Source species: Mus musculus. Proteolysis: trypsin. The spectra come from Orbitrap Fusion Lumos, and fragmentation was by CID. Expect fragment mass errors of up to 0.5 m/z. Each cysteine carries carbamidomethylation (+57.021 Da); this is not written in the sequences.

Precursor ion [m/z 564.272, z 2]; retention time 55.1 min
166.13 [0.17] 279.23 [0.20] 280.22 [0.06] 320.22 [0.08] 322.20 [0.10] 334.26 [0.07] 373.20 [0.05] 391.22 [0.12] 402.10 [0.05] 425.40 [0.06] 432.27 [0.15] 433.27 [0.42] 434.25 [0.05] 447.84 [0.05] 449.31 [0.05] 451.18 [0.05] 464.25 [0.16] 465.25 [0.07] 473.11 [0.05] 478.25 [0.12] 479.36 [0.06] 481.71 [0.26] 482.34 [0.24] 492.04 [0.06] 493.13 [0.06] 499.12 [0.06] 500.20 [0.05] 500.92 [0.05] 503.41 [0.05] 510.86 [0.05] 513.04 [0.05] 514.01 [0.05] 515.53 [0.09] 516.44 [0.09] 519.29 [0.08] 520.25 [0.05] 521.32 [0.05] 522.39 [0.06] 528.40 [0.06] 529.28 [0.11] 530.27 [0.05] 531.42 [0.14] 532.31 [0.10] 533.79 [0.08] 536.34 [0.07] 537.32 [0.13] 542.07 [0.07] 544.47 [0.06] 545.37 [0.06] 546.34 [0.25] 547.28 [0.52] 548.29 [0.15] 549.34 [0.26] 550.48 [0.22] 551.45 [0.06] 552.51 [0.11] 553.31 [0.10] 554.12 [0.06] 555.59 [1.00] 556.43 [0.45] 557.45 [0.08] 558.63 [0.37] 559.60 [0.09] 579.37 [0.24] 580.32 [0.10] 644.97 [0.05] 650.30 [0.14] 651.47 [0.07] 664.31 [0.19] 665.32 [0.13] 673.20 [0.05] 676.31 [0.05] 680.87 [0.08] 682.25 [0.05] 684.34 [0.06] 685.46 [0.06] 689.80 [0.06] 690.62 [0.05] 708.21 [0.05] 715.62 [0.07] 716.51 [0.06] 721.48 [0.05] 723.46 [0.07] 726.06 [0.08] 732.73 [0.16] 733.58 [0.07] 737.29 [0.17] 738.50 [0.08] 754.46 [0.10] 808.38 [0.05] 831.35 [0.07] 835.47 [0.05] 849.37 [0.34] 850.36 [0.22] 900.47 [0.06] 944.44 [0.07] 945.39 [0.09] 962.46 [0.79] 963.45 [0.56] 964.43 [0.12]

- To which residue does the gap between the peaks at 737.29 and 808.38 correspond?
  A residue mass of 71.04, that of alanine (A), matches the observed gap of 71.09.

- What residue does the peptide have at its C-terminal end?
  F = phenylalanine.

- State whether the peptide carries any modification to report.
  No modifications to list.

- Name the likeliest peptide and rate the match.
  1) FATASADGQIF: 0.99

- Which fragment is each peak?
  y(1) (166.13) | y(2) (279.23) | y(4) (464.25) | y(5) (579.37) | y(6) (650.30) | y(7) (737.29) | y(8) (808.38) | b(3) (320.22) | b(4) (391.22) | b(5) (478.25) | b(6) (549.34) | b(7) (664.31) | b(9) (849.37) | b(10) (962.46) | b(4)-H2O (373.20) | b(9)-H2O (831.35) | b(10)-H2O (944.44) | b(10)-NH3 (945.39) | prec-H2O++ (555.59) | y(4) isotope (465.25) | y(5) isotope (580.32) | y(6) isotope (651.47) | b(9) isotope (850.36) | b(10) isotope (963.45)